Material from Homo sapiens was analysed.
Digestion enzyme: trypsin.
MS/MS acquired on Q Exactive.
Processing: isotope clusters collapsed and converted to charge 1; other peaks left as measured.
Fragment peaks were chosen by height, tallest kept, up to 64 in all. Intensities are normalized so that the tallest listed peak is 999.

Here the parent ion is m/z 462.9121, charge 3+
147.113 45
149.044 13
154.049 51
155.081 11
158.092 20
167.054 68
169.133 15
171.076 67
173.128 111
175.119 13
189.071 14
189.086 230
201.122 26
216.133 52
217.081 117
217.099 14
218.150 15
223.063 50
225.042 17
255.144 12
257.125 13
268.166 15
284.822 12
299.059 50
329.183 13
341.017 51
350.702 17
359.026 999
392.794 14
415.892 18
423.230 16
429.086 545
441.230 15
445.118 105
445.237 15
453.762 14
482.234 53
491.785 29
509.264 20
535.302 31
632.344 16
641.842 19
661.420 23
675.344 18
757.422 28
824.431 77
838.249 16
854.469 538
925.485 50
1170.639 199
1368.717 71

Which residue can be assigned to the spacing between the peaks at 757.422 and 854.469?
Gap of 97.047 observed, consistent with residue mass 97.053 for proline (P).

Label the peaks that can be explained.
147.113 = y1 +K, 218.150 = y2 +A, 350.702 = y7²⁺, 757.422 = y8 +G, 854.469 = y9 +P, 491.785 = y10²⁺ +K, 535.302 = y11²⁺ +S, 1170.639 = y12 +T, 217.081 = b2 +SE, 201.122 = y2-NH3, 329.183 = y3-NH3, 189.086 = a2

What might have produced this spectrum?
  SETSKPGPSGLQAK, 99%

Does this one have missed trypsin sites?
Count: 0.

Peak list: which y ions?
y1, y2, y7, y8, y9, y10, y11 and y12.